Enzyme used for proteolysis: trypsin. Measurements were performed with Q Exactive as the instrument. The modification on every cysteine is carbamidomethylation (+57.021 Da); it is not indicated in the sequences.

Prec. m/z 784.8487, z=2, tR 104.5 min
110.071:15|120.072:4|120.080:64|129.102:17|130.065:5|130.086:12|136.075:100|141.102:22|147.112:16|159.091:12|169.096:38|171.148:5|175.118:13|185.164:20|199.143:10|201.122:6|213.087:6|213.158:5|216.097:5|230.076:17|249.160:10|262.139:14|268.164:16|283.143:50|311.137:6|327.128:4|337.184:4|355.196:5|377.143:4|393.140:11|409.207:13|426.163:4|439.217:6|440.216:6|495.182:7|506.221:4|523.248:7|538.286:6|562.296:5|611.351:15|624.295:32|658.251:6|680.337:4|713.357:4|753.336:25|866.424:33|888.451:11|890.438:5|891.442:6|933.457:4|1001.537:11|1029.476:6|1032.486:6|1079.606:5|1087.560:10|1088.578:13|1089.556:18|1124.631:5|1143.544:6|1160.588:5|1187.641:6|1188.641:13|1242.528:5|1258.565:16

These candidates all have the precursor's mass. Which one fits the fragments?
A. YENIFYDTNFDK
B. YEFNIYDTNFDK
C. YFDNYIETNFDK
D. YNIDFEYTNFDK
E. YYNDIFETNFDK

YFDNYIETNFDK, option C.

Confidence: high
Interpreted peaks:
mz,ion
136.075,immonium Y
120.080,immonium F
283.143,a2
866.424,y7
624.295,y5
753.336,y6
129.102,y1-18
230.076,internal DN
147.112,y1
1258.565,y10
262.139,y2
409.207,y3
130.086,y1-17
393.140,internal DNY
523.248,y4
311.137,b2
1029.476,y8
1143.544,y9
216.097,internal TN
426.163,b3
506.221,y4-17
377.143,internal FDN